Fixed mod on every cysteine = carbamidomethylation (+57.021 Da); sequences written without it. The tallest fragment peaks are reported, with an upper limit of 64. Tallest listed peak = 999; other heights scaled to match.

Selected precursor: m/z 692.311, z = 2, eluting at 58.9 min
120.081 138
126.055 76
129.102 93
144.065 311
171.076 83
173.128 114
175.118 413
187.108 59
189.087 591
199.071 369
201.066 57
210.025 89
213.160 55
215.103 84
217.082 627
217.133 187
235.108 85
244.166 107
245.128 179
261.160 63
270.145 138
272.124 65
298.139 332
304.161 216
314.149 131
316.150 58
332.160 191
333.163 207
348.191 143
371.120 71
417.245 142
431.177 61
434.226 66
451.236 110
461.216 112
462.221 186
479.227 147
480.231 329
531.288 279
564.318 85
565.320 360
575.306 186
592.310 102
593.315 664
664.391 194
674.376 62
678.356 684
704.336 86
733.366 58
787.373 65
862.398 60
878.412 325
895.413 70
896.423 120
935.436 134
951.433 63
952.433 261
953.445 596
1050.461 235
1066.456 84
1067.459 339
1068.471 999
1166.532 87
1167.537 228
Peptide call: DTVDGW(+31.99)FNIER
Est. probability: 90%
Modified residues: dioxidation on W6
Explained intensity: 52%
Bond coverage: 9 of 10
Precursor neutral mass: 1382.607 Da
Order taken from the database: D1-T2
Peak annotations: 120.081 (immonium F), 175.118 (y1), 187.108 (int. VD-CO), 189.087 (a2), 199.071 (b2-H2O), 215.103 (int. VD), 217.082 (b2), 272.124 (int. VDG), 298.139 (b3-H2O), 304.161 (y2), 316.150 (b3), 417.245 (y3), 431.177 (b4), 531.288 (y4), 678.356 (y5), 878.412 (y6-H2O), 896.423 (y6), 935.436 (y7-H2O), 953.445 (y7), 1050.461 (y8-H2O), 1068.471 (y8), 1167.537 (y9)

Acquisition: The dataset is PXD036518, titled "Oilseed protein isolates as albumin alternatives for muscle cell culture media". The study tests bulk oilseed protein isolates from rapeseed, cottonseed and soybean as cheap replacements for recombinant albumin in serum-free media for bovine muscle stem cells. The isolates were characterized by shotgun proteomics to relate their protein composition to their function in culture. For digestion, trypsin was used. Instrument and fragmentation method: Orbitrap Exploris 480, HCD.